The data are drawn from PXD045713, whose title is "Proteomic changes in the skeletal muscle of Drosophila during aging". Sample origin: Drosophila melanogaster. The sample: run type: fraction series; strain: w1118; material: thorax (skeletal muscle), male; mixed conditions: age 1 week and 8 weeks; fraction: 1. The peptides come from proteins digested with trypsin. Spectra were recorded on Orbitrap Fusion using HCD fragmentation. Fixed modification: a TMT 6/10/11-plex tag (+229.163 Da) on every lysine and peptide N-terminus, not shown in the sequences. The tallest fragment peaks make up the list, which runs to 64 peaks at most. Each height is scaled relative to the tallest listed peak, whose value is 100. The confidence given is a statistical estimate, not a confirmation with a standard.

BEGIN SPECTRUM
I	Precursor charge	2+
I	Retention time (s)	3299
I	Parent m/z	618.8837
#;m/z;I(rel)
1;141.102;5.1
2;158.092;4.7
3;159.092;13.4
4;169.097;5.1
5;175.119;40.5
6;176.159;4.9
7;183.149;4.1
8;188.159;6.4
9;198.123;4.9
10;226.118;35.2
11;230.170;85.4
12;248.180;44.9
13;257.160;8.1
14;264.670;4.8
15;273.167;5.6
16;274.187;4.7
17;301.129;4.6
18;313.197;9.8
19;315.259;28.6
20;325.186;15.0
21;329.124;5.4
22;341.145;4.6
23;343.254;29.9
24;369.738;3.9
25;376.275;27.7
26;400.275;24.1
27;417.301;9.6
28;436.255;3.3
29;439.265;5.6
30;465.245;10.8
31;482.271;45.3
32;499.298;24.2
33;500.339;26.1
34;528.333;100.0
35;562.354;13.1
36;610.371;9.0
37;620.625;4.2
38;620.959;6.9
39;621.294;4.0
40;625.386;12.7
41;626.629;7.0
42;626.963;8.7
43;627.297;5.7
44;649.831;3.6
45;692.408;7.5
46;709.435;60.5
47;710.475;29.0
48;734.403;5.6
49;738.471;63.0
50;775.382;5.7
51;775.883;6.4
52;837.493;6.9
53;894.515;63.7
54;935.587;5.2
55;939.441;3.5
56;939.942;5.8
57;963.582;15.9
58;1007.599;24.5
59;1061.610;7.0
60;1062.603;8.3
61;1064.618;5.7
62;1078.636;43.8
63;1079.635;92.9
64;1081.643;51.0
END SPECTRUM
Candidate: LGQPLPQVR
Chance of being right: 0.99
Intensity explained: 61%
Cleavages seen: 7 of 8
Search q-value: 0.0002
What each peak is:
158.09	y1-17
175.12	y1
198.12	QP-28 internal
226.12	QP internal
230.17	tag ion
257.16	y2-17
274.19	y2
315.26	a1
325.19	PQV internal
343.25	b1
400.28	b2
436.26	QPLP internal
482.27	y4-17
499.30	y4
500.34	a3
528.33	b3
610.37	p-17^2
625.39	b4
692.41	y6-17
709.44	y6
710.48	a5
738.47	b5
837.49	y7
894.52	y8
935.59	a7
963.58	b7